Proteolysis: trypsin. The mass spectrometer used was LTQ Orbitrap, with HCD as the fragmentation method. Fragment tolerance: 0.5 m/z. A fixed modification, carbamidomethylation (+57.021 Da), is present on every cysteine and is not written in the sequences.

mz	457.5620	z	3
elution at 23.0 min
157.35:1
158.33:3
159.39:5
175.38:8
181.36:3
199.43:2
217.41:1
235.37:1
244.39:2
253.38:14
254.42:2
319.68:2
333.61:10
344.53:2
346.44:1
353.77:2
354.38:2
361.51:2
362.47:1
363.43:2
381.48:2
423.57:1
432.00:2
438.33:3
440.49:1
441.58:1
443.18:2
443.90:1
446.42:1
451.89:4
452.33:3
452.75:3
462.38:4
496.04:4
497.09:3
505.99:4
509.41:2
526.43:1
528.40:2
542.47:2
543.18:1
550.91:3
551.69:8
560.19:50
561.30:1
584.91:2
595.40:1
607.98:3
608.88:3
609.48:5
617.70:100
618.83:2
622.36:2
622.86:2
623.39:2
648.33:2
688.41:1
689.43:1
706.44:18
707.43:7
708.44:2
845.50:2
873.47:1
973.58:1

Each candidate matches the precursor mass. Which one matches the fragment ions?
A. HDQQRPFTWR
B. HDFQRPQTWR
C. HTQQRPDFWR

The answer is HDQQRPFTWR, option A. Counting the matched b and y ions gives 16 for A, 10 for B and 9 for C.

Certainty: secure
Matched peaks: 159.39: imm(W), 175.38: y1, 181.36: y2(2+), 253.38: b2, 333.61: b5(2+), 361.51: y2, 432.00: y6(2+), 451.89: precursor-18(3+), 462.38: y3, 496.04: y7(2+), 505.99: b8(2+), 560.19: y8(2+), 609.48: y4, 617.70: y9(2+), 706.44: y5, 707.43: y5 13C